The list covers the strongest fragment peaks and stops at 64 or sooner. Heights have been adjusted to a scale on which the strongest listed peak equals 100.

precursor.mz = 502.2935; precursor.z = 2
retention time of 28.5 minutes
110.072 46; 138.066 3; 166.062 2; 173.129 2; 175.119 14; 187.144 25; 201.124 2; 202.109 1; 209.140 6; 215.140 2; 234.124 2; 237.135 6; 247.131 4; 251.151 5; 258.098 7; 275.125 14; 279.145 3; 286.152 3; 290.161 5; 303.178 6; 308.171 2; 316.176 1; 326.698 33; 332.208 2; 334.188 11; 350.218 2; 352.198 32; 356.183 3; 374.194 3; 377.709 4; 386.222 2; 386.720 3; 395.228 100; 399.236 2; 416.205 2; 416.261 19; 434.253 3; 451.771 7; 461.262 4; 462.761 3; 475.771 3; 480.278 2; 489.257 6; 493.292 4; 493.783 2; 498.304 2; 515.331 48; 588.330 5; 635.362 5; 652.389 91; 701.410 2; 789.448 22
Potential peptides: {"TLHHVLQR": "99%"}
Modified residues: none | Formula: C44H74N16O11 | Mass error: +0.1 ppm | Intensity explained: 90% | Bond coverage: 7 of 7 | Protein: Pyridoxal kinase (PDXK, O00764) | Residues: 262-269 | Protein's organism: Homo sapiens | Precursor neutral mass: 1002.572 Da | Stretches of unproven order: none
Interpreted peaks: y1 at 175.119; y2 at 303.178; y3 at 416.261; y4 at 515.331; y5 at 652.389; y5++ at 326.698; y6 at 789.448; y6++ at 395.228; y7++ at 451.771; b2 at 215.140; b3 at 352.198; b4 at 489.257; b5 at 588.330; b6 at 701.410; y2-NH3 at 286.152; y3-NH3 at 399.236; y4-NH3 at 498.304; y5-NH3 at 635.362; b3-H2O at 334.188; a2 at 187.144; a4 at 461.262; prec-H2O++ at 493.292; prec-NH3++ at 493.783; HV-CO internal at 209.140; HV internal at 237.135; HH-CO internal at 247.131; LH internal at 251.151; HH internal at 275.125; HVL internal at 350.218; HHV internal at 374.194; imm H at 110.072

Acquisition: Species of origin: Homo sapiens. Fragmentation | HCD.